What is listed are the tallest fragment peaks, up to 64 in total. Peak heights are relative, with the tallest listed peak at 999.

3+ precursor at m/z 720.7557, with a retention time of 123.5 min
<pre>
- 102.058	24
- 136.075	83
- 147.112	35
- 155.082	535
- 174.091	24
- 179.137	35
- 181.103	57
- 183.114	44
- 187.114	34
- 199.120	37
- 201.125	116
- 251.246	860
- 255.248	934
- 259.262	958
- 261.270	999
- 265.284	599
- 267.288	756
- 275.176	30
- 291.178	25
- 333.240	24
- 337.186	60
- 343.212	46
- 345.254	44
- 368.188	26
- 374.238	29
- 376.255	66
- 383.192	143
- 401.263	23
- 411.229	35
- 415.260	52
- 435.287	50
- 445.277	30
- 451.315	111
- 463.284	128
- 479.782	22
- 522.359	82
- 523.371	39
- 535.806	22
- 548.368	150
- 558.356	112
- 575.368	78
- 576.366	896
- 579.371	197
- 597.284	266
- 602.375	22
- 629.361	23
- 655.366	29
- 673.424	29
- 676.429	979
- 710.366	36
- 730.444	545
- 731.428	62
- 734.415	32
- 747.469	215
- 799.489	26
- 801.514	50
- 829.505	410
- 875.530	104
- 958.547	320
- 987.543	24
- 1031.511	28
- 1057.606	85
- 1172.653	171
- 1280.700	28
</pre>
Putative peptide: (tmtpro)-ASLPGVEVDIQAPGAK(tmtpro) (confidence 99%)
Modifications: a TMTpro tag on the N-terminus and a TMTpro tag on K16; Calculated monoisotopic mass: 2159.2447 Da; Precursor mass error: +0.3 ppm; Intensity explained: 43%; Protein: Protein AHNAK2 isoform X2 (Ahnak2, A0A9J7FZR3); Observed mass: 2159.245 Da; Stretches of unproven order: none
Fragment annotation: y(5)^2 374.238, b(1) 376.255, int(PGVE) 383.192, a(2) 435.287, b(2)-H2O 445.277, y(1) 451.315, b(2) 463.284, y(2) 522.359, a(3) 548.368, b(3)-H2O 558.356, b(3) 576.366, y(3) 579.371, int(PGVEVD) 597.284, b(4) 673.424, y(4) 676.429, b(5) 730.444, y(5) 747.469, a(6) 801.514, b(6) 829.505, y(6) 875.530, b(7) 958.547, b(8) 1057.606, b(9) 1172.653

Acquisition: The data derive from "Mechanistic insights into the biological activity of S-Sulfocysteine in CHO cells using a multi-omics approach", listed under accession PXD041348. The sample was taken from Cricetulus griseus. Experimental condition: run type: fraction series; strain: CHO-K1 GS; material: cells; extract: tryptic peptides, high pH reversed-phase fraction; fraction: fraction 3. enzyme=trypsin. Acquisition instrument: timsTOF Pro.